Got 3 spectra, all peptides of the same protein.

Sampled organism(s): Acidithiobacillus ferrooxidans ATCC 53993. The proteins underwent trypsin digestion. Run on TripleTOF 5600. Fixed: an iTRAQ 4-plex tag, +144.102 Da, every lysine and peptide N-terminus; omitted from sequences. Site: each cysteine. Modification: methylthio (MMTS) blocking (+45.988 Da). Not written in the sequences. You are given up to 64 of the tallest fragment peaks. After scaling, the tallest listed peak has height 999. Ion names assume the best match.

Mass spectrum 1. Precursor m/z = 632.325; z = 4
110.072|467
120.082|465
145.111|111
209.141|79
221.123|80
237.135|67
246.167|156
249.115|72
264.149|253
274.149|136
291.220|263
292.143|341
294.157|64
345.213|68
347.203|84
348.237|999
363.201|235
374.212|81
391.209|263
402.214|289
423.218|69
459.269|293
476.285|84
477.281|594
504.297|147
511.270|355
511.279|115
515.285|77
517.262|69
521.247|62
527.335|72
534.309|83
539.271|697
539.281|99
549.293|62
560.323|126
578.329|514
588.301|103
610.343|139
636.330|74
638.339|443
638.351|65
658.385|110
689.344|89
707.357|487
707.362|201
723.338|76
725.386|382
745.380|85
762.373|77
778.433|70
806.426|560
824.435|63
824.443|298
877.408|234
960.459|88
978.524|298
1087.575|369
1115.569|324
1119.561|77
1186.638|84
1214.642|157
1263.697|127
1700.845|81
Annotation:
291.220 y1 +K
348.237 y2 +G
477.281 y3 +E
578.329 y4 +T
725.386 y5 +F
363.201 y5^2
274.149 b1 +E
402.214 b2 +Q
539.271 b3 +H
638.339 b4 +V
824.435 b6 +SV
978.524 b8 +PG
1115.569 b9 +H
1214.642 b10 +V
1700.845 b14
459.269 y3-H2O
560.323 y4-H2O
707.357 b5-H2O
806.426 b6-H2O
549.293 b9-H2O^2
374.212 a2
511.270 a3
610.343 a4
1087.575 a9
209.141 int(HV-CO)
237.135 int(HV)
292.143 int(PGH)
294.157 int(GHV)
391.209 int(VPGH)
504.297 int(PGHVI)
110.072 Imm-H
120.082 Imm-F
145.111 tag ion
Proposed sequence: EQHVSVPGHVIEEDTFTEGK (0.99)

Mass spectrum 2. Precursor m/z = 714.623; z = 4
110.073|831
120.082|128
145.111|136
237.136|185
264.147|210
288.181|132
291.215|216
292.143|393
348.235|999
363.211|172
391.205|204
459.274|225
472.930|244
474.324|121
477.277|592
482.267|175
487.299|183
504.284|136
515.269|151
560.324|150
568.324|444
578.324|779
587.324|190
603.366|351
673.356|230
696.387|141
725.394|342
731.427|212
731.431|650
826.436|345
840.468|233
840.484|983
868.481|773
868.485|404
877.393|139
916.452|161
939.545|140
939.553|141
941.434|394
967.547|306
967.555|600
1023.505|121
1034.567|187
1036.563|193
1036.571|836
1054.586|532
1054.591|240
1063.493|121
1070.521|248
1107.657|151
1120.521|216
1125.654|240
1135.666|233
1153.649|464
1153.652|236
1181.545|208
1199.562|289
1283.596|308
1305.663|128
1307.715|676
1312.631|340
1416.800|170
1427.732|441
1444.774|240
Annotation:
291.215 y1 +K
348.235 y2 +G
477.277 y3 +E
578.324 y4 +T
725.394 y5 +F
826.436 y6 +T
1070.521 y8 +ED
1199.562 y9 +E
1312.631 y10 +I
474.324 b2 +GK
603.366 b3 +E
731.431 b4 +Q
868.485 b5 +H
967.555 b6 +V
1054.586 b7 +S
1153.652 b8 +V
1307.715 b10 +PG
1444.774 b11 +H
482.267 b11^3
459.274 y3-H2O
560.324 y4-H2O
1181.545 y9-H2O
1036.571 b7-H2O
568.324 b8-H2O^2
840.484 a5
939.553 a6
1125.654 a8
391.205 int(VPGH)
110.073 Imm-H
120.082 Imm-F
Proposed sequence: GKEQHVSVPGHVIEEDTFTEGK (0.99)

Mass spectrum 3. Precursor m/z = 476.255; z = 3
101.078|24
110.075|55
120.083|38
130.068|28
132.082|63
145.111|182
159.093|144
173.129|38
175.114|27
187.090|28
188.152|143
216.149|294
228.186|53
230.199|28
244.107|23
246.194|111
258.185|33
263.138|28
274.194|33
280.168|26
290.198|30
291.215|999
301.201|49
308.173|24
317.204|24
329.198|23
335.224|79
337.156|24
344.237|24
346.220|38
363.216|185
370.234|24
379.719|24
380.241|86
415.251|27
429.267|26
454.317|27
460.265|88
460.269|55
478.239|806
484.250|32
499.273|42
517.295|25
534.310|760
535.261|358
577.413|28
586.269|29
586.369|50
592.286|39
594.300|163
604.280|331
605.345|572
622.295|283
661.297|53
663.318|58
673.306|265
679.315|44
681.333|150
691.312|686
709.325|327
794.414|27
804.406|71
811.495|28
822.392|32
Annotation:
291.215 y1 +K
534.310 y3 +GW
605.345 y4 +A
216.149 b1 +A
363.216 b2 +F
478.239 b3 +D
535.261 b4 +G
622.295 b5 +S
709.325 b6 +S
460.269 y2-NH3
517.295 y3-NH3
604.280 b5-H2O
691.312 b6-H2O
804.406 b7-H2O
188.152 a1
335.224 a2
594.300 a5
681.333 a6
244.107 int(GW)
120.083 Imm-F
159.093 Imm-W
Proposed sequence: AFDGSSIAGWK (0.99)

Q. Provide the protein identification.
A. Glutamine synthetase (glnA, P07804).

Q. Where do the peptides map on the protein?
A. GKEQHVSVPGHVIEEDTFTEGK (29-50), EQHVSVPGHVIEEDTFTEGK (31-50), AFDGSSIAGWK (51-61).

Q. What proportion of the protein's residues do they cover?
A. The protein has 468 residues and they cover 33 of them (7%).